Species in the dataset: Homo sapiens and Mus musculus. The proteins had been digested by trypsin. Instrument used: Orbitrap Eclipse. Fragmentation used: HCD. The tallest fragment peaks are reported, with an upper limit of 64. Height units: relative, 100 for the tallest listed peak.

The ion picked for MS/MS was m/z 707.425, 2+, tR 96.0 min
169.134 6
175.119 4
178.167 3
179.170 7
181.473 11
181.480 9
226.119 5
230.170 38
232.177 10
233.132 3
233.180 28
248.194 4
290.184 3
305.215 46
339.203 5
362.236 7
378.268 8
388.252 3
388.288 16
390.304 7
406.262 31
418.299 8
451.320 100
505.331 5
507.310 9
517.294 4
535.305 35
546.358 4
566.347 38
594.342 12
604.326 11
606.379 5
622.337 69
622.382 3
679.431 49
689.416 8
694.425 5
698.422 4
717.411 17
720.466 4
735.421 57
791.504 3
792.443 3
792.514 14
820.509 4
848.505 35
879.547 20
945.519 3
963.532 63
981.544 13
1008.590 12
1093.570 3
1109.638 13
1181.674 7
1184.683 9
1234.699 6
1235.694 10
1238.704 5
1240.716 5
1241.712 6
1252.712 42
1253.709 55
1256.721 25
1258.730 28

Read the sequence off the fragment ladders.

Precursor: m/z 707.425; charge: 2+; neutral mass: 1412.835 Da.

y series, reading in from the C-terminus, initial value water plus a proton (19.018):
y1 451.320: +432.302 = K(+304.21)
y2 566.347: +115.027 = D
y3 679.431: +113.084 = L/I
y4 792.514: +113.083 = L/I
y5 879.547: +87.033 = S
y6 1008.590: +129.043 = E
Final y -> MH+: 405.25 = T with the terminal +304.21

Stepping through the b ions from the N-terminus, beginning from a proton (1.007):
b1 406.262: +405.255 = T with the terminal +304.21
b2 535.305: +129.043 = E
b3 622.337: +87.032 = S
b4 735.421: +113.084 = L/I
b5 848.505: +113.084 = L/I
b6 963.532: +115.027 = D
From the last b ion to the whole peptide (MH+ - H2O): 432.30 = K(+304.21)

So the match is [TMTpro]-TESILDK[TMTpro], and its mass works out to 1412.837 Da. The masses do not tell L from I, so that choice is not read from the ladders.

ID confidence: high, 99%
Annotated peaks:
| m/z | ion |
|---|---|
| 305.215 | cleaved tag |
| 378.268 | a1 |
| 388.252 | y4-NH3 2+ |
| 406.262 | b1 |
| 451.320 | y1 |
| 507.310 | a2 |
| 517.294 | b2-H2O |
| 535.305 | b2 |
| 566.347 | y2 |
| 594.342 | a3 |
| 604.326 | b3-H2O |
| 622.337 | b3 |
| 679.431 | y3 |
| 698.422 | precursor-H2O 2+ |
| 717.411 | b4-H2O |
| 735.421 | b4 |
| 792.514 | y4 |
| 820.509 | a5 |
| 848.505 | b5 |
| 879.547 | y5 |
| 945.519 | b6-H2O |
| 963.532 | b6 |
| 1008.590 | y6 |